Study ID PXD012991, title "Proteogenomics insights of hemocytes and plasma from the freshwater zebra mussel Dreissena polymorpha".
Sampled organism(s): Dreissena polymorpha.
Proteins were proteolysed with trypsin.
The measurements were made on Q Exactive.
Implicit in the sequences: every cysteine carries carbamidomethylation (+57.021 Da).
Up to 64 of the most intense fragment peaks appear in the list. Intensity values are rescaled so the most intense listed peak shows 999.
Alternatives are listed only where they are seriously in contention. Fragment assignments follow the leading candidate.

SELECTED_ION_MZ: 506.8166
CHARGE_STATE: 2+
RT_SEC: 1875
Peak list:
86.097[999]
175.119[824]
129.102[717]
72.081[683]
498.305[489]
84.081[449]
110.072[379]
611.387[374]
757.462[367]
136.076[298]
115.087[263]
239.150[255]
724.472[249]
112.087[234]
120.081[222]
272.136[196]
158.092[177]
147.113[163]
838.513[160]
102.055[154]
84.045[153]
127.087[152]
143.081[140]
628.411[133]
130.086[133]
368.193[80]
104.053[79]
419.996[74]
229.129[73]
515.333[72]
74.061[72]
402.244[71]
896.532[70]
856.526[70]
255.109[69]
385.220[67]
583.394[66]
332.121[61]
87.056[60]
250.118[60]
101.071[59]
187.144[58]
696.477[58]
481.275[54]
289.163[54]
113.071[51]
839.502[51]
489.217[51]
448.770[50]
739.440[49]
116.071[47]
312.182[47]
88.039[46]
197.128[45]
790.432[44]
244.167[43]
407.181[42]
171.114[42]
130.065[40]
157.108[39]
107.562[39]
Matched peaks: 175.119 is y1, 289.163 is y2, 402.244 is y3, 515.333 is y4, 628.411 is y5, 757.462 is y6, 385.220 is b3, 498.305 is b4, 611.387 is b5, 724.472 is b6, 838.513 is b7, 157.108 is y1-H2O, 158.092 is y1-NH3, 272.136 is y2-NH3, 739.440 is y6-H2O, 896.532 is y7-NH3, 448.770 is y7-NH3++, 239.150 is b2-NH3, 368.193 is b3-NH3, 481.275 is b4-NH3, 583.394 is a5, 696.477 is a6, 72.081 is Imm-V, 84.045 is Imm-E-H2O, 86.097 is Imm-L/I, 87.056 is Imm-N, 102.055 is Imm-E, 112.087 is Imm-R-NH3
Sequence: VRELIINR, 99%
PTMs: none
Molecular formula: C44H81N15O12
Calculated monoisotopic mass: 1011.6189 Da
Error: -0.3 ppm
Share of listed intensity explained: 60%
Bond coverage: 6 of 7
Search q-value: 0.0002
Protein: PDZ domain-containing protein (DPMN_000732, A0A9D4MK47)
Protein positions: 220-227
Organism: Dreissena polymorpha
Order not fixed by the main ion series: V1-R2